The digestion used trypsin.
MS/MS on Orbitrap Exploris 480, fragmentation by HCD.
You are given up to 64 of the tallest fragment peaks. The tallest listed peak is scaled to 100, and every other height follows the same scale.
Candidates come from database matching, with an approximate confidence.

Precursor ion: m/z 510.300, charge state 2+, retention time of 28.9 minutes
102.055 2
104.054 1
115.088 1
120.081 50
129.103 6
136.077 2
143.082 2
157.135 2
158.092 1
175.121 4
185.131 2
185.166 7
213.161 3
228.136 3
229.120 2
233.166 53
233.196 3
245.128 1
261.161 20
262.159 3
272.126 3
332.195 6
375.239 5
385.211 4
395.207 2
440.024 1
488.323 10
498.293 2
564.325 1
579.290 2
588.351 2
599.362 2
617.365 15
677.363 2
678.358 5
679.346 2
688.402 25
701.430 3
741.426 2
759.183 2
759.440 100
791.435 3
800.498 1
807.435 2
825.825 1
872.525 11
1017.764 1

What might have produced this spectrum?
FLAAEILSR
Confidence in the match: very strong

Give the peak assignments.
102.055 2 E immonium
104.054 1 unassigned
115.088 1 int(AA-28)
120.081 50 F immonium
129.103 6 unassigned
136.077 2 unassigned
143.082 2 int(AA)
157.135 2 int(LA-28)
158.092 1 y1-17
175.121 4 y1
185.131 2 int(LA)
185.166 7 unassigned
213.161 3 unassigned
228.136 3 unassigned
229.120 2 unassigned
233.166 53 a2
233.196 3 unassigned
245.128 1 y2-17
261.161 20 b2
262.159 3 unassigned
272.126 3 int(AAE)
332.195 6 b3
375.239 5 y3
385.211 4 int(LAAE)
395.207 2 unassigned
440.024 1 unassigned
488.323 10 y4
498.293 2 unassigned
564.325 1 unassigned
579.290 2 unassigned
588.351 2 unassigned
599.362 2 unassigned
617.365 15 y5
677.363 2 unassigned
678.358 5 unassigned
679.346 2 unassigned
688.402 25 y6
701.430 3 unassigned
741.426 2 y7-18
759.183 2 unassigned
759.440 100 y7
791.435 3 unassigned
800.498 1 unassigned
807.435 2 unassigned
825.825 1 unassigned
872.525 11 y8
1017.764 1 unassigned